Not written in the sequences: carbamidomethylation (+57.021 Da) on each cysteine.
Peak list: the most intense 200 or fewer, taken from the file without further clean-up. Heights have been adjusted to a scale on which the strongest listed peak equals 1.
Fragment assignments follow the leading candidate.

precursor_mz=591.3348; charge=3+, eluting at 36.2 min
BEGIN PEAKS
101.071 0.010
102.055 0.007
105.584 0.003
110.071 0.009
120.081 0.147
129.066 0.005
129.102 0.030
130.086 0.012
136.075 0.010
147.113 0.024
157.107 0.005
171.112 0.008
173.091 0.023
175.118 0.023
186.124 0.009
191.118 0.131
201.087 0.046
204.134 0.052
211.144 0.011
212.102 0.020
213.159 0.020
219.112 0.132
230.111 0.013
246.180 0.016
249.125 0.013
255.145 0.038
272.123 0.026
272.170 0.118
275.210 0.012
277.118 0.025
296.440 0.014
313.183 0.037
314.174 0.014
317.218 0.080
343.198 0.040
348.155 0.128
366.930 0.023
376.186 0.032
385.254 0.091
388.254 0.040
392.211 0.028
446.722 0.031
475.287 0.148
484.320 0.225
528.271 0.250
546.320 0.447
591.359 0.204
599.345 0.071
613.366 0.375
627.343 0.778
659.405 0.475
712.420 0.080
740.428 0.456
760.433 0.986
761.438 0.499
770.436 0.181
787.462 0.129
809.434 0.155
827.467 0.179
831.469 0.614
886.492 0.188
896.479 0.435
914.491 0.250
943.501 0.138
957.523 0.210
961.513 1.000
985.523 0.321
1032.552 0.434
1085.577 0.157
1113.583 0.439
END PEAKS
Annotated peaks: 101.071 is immonium Q, 102.055 is a1+, 129.102 is y1-H2O+, 130.086 is y1-NH3+, 147.113 is y1+, 171.112 is LG internal, 186.124 is y2-H2O+, 191.118 is b3-H2O++, 204.134 is y2+, 212.102 is ASA-H2O internal, 213.159 is VL internal, 230.111 is ASA internal, 314.174 is b5++, 317.218 is y3+, 343.198 is LASA internal, 388.254 is y4+, 475.287 is y5+, 528.271 is b4+, 546.320 is y6+, 599.345 is a5+, 627.343 is b5+, 659.405 is y7+, 740.428 is b6+, 770.436 is y8-NH3+, 787.462 is y8+, 809.434 is b7-H2O+, 827.467 is b7+, 886.492 is p++, 896.479 is b8-H2O+, 914.491 is b8+, 985.523 is b9+, 1032.552 is y11+, 1113.583 is b10+
Peptide call: ERLEVLSSAQLASALGK, 99%
PTMs: none
Molecular formula: C76H134N22O26
Theoretical neutral mass: 1770.9840 Da
Matched intensity: 51%
Backbone bonds with an ion: 13 of 16
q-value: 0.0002
Source protein: Alpha-glucan water dikinase-like N-terminal Ig-like domain-containing protein (PPAR00522_LOCUS14156, A0A7S0V7M8)
Order not shown by the fragments: E1-E4

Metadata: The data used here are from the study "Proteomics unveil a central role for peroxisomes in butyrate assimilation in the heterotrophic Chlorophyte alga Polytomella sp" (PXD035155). Taxonomy: Polytomella sp. SAG 198.80. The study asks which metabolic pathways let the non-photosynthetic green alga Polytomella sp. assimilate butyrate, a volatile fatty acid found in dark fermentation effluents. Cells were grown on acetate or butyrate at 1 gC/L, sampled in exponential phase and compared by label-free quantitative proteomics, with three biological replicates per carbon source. The sample: strain: SAG 198.80; material: cells; medium: HBP medium with butyrate (1 gC/L); time: exponential growth phase. Digestion: trypsin. Data were collected on Q Exactive HF.